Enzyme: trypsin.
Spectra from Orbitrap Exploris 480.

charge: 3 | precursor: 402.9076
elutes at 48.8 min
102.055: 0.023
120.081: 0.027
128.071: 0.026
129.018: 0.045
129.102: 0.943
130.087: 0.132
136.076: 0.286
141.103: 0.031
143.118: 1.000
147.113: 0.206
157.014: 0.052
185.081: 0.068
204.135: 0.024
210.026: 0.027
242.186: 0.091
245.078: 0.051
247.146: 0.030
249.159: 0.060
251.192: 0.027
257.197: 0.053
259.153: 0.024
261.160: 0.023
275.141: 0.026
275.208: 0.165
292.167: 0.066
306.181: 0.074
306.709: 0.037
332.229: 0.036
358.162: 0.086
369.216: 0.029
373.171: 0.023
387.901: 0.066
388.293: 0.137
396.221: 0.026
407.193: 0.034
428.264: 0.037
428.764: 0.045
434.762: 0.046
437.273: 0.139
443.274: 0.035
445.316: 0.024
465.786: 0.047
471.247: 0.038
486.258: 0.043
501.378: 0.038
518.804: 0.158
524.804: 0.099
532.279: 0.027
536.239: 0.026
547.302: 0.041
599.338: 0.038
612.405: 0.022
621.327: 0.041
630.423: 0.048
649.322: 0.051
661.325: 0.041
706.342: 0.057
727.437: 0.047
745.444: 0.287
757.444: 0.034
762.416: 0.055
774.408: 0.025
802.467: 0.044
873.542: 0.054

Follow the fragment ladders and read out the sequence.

Converting the precursor at m/z 402.9076 (3+) to neutral mass gives 1205.701 Da.

The y series is read from the C-terminus and starts from water plus a proton (19.018):
y1 147.113: +128.095 = K
y2 275.208: +128.095 = K
y3 388.293: +113.085 = L/I
y4 501.378: +113.085 = L/I
y5 630.423: +129.045 = E
y6 745.444: +115.021 = D
y7 873.542: +128.098 = K
Spacing between the final y ion and MH+: 333.17 = a gap (could be F + W, in either order)

Combined: (333.17 Da)KDELLKK. These steps give only the mass of each gap. Leu and Ile weigh the same, so both are written L.

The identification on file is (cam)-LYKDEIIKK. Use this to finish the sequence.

Gap 333.17 -> (cam)-LY (333.169)
The whole peptide comes to 1205.702 Da, against 1205.701 measured.

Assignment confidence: very likely
What each peak is: 102.055 Imm-E | 129.102 y1-H2O | 130.087 y1-NH3 | 136.076 Imm-Y | 143.118 a1 | 147.113 y1 | 242.186 int IK | 245.078 int DE | 251.192 y4^2 | 257.197 y2-H2O | 275.208 y2 | 292.167 int YK | 306.181 a2 | 306.709 y5-H2O^2 | 358.162 int DEI | 373.171 int KDE | 388.293 y3 | 407.193 int YKD | 428.264 y7-H2O^2 | 428.764 y7-NH3^2 | 437.273 y7^2 | 471.247 int DEII | 486.258 int KDEI | 501.378 y4 | 518.804 y8^2 | 536.239 int YKDE | 612.405 y5-H2O | 630.423 y5 | 706.342 b5 | 727.437 y6-H2O | 745.444 y6 | 873.542 y7